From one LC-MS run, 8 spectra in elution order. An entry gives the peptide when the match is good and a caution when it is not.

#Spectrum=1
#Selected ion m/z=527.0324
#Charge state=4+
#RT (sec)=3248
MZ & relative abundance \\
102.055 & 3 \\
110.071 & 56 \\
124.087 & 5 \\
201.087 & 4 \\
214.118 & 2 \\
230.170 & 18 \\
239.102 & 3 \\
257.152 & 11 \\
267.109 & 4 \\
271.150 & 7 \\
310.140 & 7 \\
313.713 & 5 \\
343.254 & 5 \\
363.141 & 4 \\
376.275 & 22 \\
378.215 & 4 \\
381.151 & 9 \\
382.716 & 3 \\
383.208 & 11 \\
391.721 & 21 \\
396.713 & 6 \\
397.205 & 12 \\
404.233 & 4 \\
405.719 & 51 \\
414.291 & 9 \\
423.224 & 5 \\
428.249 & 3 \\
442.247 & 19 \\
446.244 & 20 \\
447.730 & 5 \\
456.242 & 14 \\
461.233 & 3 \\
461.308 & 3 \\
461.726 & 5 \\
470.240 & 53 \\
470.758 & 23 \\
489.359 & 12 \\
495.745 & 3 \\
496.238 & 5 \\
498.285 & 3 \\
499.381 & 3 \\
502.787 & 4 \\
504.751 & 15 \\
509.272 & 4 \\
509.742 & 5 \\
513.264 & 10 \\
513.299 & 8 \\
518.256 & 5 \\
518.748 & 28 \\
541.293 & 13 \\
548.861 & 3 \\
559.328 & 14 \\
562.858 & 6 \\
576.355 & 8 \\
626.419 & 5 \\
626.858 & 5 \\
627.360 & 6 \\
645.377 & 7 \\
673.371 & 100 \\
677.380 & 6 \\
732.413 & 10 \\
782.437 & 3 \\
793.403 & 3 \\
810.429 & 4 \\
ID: [TMT6plex]-SSHLTS[Phospho]EN[Deamidated]LSLHLK[TMT6plex] (prob. 0.20); alternatively [TMT6plex]-SSHLTSENLS[Phospho]LHLK[TMT6plex] at M+1 (prob. 0.10); alternatively something unlisted (prob. 0.70)
Measured neutral mass: 2104.100 Da
Interpreted peaks for the first candidate: 102.06 imm. E, 110.07 imm. H, 230.17 whole tag, 271.15 b3++, 313.71 y3++, 376.28 y1, 378.22 b5++, 404.23 b2, 461.31 y6-H2O++, 489.36 y2, 513.30 a3, 541.29 b3, 626.42 y3, 626.86 y9-H3PO4++, 627.36 y9-H3PO4++ isotope, 677.38 y10-H3PO4++

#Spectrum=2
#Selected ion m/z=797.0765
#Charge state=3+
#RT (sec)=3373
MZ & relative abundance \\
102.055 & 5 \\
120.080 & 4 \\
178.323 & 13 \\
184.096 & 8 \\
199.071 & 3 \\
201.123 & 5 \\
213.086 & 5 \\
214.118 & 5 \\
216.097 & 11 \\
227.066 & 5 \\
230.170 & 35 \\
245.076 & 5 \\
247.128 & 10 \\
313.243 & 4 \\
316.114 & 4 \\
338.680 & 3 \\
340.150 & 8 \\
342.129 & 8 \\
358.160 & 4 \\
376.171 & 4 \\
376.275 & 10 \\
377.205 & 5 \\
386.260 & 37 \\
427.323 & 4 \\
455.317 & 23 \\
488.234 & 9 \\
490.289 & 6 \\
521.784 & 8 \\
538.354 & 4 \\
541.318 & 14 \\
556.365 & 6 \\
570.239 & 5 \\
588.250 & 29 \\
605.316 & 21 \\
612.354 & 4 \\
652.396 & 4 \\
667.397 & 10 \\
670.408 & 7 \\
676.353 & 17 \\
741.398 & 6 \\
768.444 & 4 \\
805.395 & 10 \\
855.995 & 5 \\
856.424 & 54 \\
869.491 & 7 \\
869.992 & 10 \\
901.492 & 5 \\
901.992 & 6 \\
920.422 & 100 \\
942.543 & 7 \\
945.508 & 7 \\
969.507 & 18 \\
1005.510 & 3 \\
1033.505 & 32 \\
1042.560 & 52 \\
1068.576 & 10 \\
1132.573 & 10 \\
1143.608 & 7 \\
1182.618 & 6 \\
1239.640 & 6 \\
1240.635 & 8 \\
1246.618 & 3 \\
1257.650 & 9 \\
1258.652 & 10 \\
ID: [TMT6plex]-M[Oxidation]LDAEDIVNTPK[Succinyl]PDEK[TMT6plex] (prob. 0.80); alternatively something unlisted (prob. 0.20)
Measured neutral mass: 2388.208 Da
Interpreted peaks: 102.06 imm. E, 213.09 internal PD, 214.12 internal VN, 216.10 internal NT, 227.07 internal ED-H2O, 230.17 whole tag, 245.08 internal ED, 316.11 internal DAE, 340.15 internal EDI-H2O, 342.13 internal PDE, 358.16 internal EDI, 376.28 y1, 377.21 b1, 490.29 b2, 521.78 y6++, 541.32 b3-CH4SO, 570.24 internal K[Succinyl]PDE, 605.32 b3, 612.35 b4-CH4SO, 676.35 b4, 741.40 b5-CH4SO, 805.40 b5, 856.42 b6-CH4SO, 920.42 b6, 945.51 y5, 969.51 b7-CH4SO, 1005.51 a7, 1033.51 b7, 1042.56 y6, 1068.58 b8-CH4SO, 1132.57 b8, 1143.61 y7, 1182.62 b9-CH4SO, 1239.64 y8-H2O, 1240.64 y8-NH3, 1246.62 b9, 1257.65 y8, 1258.65 y8 isotope

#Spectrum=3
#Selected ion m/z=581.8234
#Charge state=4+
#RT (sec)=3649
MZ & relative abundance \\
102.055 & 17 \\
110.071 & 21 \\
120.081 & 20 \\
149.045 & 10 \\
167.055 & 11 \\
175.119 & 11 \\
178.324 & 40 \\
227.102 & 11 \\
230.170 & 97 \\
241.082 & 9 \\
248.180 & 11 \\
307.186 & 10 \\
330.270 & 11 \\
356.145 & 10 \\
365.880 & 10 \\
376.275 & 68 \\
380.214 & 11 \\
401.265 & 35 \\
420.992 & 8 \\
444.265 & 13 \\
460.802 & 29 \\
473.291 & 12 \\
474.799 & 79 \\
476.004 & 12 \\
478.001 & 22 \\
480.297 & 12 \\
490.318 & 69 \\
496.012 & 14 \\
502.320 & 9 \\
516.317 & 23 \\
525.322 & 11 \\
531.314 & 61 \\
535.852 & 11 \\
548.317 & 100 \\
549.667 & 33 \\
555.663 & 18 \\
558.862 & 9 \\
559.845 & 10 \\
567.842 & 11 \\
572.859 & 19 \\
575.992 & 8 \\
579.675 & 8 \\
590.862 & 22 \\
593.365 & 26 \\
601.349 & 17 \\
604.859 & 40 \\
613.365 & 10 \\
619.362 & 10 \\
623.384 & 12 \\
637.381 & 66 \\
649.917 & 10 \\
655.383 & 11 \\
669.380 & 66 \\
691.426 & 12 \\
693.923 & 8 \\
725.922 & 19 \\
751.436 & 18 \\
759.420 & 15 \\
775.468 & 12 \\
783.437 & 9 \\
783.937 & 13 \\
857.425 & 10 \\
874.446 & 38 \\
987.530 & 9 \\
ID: [TMT6plex]-VDK[TMT6plex]FM[Oxidation]IELDGT[Dehydrated]ENK[TMT6plex] (prob. 0.80); alternatively [TMT6plex]-VDK[TMT6plex]FM[Oxidation]IELDGTE[Dehydrated]NK[TMT6plex] (prob. 0.10)
Positional isomers that this scan does not fully resolve.
Measured neutral mass: 2323.264 Da
Interpreted peaks for the first candidate: 102.06 imm. E, 120.08 imm. F, 230.17 whole tag, 376.28 y1, 380.21 y5++, 401.27 b3++, 444.27 b2, 473.29 y2-NH3, 474.80 b4++, 490.32 y2, 548.32 b5++, 601.35 y3-H2O, 604.86 b6++, 619.36 y3, 669.38 b7++, 725.92 b8++, 759.42 y5, 783.44 b9++, 783.94 b9++ isotope, 857.43 y6-NH3, 874.45 y6, 987.53 y7

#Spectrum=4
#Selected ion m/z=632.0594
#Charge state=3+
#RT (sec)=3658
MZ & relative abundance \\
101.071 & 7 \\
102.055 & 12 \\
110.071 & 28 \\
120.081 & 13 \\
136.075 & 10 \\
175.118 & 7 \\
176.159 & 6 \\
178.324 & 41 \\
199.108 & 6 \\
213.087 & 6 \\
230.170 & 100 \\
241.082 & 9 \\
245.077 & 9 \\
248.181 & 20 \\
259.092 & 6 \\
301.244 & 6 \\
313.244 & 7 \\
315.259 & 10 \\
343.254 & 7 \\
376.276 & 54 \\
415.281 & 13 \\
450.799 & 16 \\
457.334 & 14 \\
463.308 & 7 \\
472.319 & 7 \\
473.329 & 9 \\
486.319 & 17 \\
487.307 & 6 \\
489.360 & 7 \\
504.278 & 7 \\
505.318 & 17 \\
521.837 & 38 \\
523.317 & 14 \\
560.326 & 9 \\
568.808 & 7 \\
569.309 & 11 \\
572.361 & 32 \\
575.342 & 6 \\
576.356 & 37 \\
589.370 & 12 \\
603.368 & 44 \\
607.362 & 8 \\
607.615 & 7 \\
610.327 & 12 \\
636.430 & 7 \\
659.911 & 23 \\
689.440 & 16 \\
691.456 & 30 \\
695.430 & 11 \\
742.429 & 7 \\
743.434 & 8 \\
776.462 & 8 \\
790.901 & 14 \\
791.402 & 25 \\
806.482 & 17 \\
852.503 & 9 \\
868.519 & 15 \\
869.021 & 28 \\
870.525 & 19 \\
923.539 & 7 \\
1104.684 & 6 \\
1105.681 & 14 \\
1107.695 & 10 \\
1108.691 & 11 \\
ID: [TMT6plex]-IK[TMT6plex]EAAAYIAQ[Deamidated]K[TMT6plex] (prob. 0.99)
Measured neutral mass: 1893.156 Da
Interpreted peaks: 102.06 imm. E, 136.08 imm. Y, 230.17 whole tag, 315.26 a1, 343.25 b1, 376.28 y1, 415.28 b3++, 450.80 b4++, 486.32 b5++, 487.31 y2-H2O, 505.32 y2, 521.84 b6++, 576.36 y3, 603.37 b7++, 659.91 b8++, 689.44 y4, 695.43 b9++, 776.46 y10++, 852.50 y5, 923.54 y6

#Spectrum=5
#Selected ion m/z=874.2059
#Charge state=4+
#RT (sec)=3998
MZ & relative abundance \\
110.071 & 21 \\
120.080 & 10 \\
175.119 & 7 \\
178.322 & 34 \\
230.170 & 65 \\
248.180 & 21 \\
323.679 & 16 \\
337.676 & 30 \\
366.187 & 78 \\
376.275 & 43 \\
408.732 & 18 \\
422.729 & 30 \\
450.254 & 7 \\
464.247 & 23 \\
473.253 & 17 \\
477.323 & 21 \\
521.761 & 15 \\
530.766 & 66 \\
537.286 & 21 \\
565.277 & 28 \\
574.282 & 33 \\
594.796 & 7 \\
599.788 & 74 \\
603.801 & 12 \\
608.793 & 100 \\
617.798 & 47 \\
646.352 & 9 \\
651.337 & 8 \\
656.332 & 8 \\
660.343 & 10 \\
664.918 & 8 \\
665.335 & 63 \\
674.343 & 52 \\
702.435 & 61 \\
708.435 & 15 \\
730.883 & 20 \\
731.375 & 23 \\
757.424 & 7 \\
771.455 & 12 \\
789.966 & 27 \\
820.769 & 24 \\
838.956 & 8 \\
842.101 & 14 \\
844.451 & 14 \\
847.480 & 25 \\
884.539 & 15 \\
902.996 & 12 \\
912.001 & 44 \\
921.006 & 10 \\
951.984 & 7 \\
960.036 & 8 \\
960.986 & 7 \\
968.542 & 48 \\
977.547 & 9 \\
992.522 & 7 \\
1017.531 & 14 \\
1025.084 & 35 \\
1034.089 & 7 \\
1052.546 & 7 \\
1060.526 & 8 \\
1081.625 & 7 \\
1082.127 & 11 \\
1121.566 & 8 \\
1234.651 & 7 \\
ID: [TMT6plex]-GYSHGLTDSSLLLEDYSSK[TMT6plex]LS[Phospho]PQTK[TMT6plex] (prob. 0.98)
Measured neutral mass: 3492.794 Da
Interpreted peaks: 110.07 imm. H, 230.17 whole tag, 337.68 b4++, 366.19 b5++, 376.28 y1, 422.73 b6++, 450.25 b2, 464.25 b7-H2O++, 473.25 b7++, 477.32 y2, 521.76 b8-H2O++, 530.77 b8++, 537.29 b3, 565.28 b9-H2O++, 574.28 b9++, 608.79 b10-H2O++, 617.80 b10++, 646.35 a4, 656.33 b4-H2O, 664.92 y8-H3PO4++, 665.34 b11-H2O++, 674.34 b4, 702.44 y4, 708.44 y9-H3PO4++, 730.88 b12++, 757.42 y9++, 771.46 y5-H3PO4, 789.97 y10-H3PO4++, 838.96 y10++, 844.45 b6, 847.48 y11-H3PO4++, 884.54 y6-H3PO4, 912.00 y12-H3PO4++, 951.98 y12-H2O++, 960.99 y12++, 968.54 y13-H3PO4++, 1017.53 y13++, 1025.08 y14-H3PO4++, 1060.53 b8, 1081.63 y15-H3PO4++, 1082.13 y15-H3PO4++ isotope

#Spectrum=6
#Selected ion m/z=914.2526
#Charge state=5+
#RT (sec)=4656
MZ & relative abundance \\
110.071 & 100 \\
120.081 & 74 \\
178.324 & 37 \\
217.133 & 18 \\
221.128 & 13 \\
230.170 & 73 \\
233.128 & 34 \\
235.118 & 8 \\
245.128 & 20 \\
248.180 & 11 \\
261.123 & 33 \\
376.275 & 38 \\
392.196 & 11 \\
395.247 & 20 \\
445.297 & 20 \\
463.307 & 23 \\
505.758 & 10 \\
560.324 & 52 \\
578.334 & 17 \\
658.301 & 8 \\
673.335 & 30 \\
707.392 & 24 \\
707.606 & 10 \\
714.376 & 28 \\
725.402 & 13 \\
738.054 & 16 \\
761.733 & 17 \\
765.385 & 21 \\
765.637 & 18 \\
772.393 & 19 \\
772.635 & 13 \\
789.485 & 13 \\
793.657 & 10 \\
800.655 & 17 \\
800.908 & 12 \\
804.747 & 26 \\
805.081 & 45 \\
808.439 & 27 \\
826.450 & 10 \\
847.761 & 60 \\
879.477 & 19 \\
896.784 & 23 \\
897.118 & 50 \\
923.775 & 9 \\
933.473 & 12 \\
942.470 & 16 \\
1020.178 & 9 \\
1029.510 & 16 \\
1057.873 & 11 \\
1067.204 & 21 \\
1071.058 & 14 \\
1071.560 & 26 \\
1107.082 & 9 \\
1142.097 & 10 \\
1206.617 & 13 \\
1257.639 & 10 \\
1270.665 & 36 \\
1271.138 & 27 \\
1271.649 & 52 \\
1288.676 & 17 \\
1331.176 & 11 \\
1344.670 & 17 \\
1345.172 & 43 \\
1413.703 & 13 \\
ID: [TMT6plex]-SK[TMT6plex]DSEHYK[TMT6plex]AYEDAAEEFHPYIPFFAT[Phospho]FDSK[TMT6plex] at M+1 (prob. 0.55); alternatively [TMT6plex]-SK[TMT6plex]DSEHYK[TMT6plex]AYEDAAEEFHPY[Phospho]IPFFATFDSK[TMT6plex] at M+1 (prob. 0.30); alternatively [TMT6plex]-SK[TMT6plex]DSEHYK[TMT6plex]AYEDAAEEFHPYIPFFATFDS[Phospho]K[TMT6plex] at M+1 (prob. 0.15)
Positional isomers that this scan does not fully resolve.
Measured neutral mass: 4566.227 Da (M+1 peak)
Interpreted peaks for the first candidate: 110.07 imm. H, 120.08 imm. F, 217.13 internal PF-CO, 230.17 whole tag, 233.13 internal PY-CO, 235.12 internal HP, 245.13 internal PF, 261.12 internal PY, 376.28 y1, 392.20 internal PFF, 395.25 b3++, 445.30 y2-H2O, 463.31 y2, 560.32 y3-H2O, 578.33 y3, 707.39 y4-H2O, 714.38 b12+++, 725.40 y4, 738.05 b13+++, 761.73 b14+++, 789.49 b3, 804.75 b15+++, 805.08 b15+++ isotope, 808.44 y5-H3PO4, 847.76 b16+++, 879.48 y6-H3PO4, 896.78 b17+++, 897.12 b17+++ isotope, 942.47 b18+++, 1071.06 b12++, 1071.56 b12++ isotope, 1142.10 b14++, 1206.62 b15++, 1270.67 y9-H3PO4, 1271.14 b16++, 1271.65 b16++ isotope, 1344.67 b17++, 1345.17 b17++ isotope

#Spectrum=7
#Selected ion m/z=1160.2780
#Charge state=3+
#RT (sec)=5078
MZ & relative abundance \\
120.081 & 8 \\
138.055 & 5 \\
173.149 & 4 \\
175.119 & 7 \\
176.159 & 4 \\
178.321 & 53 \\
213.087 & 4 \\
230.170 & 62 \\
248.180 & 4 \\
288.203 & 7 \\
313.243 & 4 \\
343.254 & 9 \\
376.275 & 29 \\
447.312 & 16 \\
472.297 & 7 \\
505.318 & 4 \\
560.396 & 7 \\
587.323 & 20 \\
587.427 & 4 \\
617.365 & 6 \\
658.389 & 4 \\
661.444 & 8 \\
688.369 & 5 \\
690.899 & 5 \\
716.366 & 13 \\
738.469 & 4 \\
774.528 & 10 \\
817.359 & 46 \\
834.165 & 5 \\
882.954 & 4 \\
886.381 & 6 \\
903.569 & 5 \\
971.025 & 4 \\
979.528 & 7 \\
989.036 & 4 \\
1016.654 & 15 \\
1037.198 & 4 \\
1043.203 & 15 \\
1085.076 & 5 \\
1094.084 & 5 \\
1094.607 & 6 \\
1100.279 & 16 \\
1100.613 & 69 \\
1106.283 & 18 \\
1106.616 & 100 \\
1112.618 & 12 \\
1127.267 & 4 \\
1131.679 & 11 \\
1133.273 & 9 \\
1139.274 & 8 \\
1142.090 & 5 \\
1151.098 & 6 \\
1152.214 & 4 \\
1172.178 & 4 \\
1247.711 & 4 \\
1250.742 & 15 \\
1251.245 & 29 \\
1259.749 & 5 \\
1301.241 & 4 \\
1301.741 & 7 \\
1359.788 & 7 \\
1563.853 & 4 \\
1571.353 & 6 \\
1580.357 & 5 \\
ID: [TMT6plex]-LEDEC[Methylthio]T[Phospho]ELK[TMT6plex]K[TMT6plex]DIDDLELTLAK[TMT6plex] at M+2 (prob. 0.99)
Measured neutral mass: 3477.812 Da (M+2 peak)
Interpreted peaks: 230.17 whole tag, 343.25 b1, 376.28 y1, 447.31 y2, 472.30 b2, 560.40 y3, 587.32 b3, 661.44 y4, 688.37 a4, 716.37 b4, 774.53 y5, 903.57 y6, 1016.65 y7, 1131.68 y8, 1359.79 y10

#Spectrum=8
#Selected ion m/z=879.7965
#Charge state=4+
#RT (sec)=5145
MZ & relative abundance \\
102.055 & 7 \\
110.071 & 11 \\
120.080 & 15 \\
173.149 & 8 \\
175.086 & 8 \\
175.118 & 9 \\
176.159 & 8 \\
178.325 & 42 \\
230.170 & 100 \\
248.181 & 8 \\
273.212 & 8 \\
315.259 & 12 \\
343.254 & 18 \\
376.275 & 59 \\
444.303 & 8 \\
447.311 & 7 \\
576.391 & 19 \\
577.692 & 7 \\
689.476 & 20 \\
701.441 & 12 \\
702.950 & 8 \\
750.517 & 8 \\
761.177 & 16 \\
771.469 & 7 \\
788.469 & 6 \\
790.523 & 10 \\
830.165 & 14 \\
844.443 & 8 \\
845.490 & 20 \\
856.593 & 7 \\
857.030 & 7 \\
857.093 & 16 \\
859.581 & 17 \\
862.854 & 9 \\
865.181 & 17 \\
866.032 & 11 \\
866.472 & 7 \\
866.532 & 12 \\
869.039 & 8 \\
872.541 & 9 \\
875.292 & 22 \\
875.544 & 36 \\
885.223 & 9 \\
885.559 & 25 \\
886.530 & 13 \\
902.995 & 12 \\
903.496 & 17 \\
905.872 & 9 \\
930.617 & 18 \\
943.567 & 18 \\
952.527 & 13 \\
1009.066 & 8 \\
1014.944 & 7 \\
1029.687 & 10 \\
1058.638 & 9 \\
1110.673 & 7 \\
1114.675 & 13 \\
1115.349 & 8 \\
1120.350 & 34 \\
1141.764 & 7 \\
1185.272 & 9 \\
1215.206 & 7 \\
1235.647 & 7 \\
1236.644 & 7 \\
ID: [TMT6plex]-LTGSLSGW[Oxidation]TSPK[TMT6plex]DVILK[TMT6plex]VAGILTVK[TMT6plex] (prob. 0.70); alternatively something unlisted (prob. 0.30)
Measured neutral mass: 3515.157 Da
Interpreted peaks: 230.17 whole tag, 315.26 a1, 343.25 b1, 376.28 y1, 444.30 b2, 576.39 y3, 689.48 y4, 701.44 b5, 750.52 y10++, 761.18 y15+++, 788.47 b6, 845.49 b7, 856.59 y12++, 859.58 y6, 862.85 b18+++, 875.29 precursor-H2O++++, 875.54 precursor-NH3++++, 886.53 b19+++, 903.00 b13++, 903.50 b13++ isotope, 930.62 y7, 952.53 b14++, 1009.07 b15++, 1029.69 y8, 1058.64 y24+++, 1235.65 b10, 1236.64 b10 isotope

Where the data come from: Sample species: Mus musculus. Sample conditions: strain: C57BL/6J; material: quadriceps muscle; extract: TiO2 phosphopeptide enrichment (acetyl-lysine flow-through); sex: female; mixed groups: young, aged, aged + Corylin, pooled reference. enzyme=trypsin. The mass spectrometer was Orbitrap Fusion Lumos.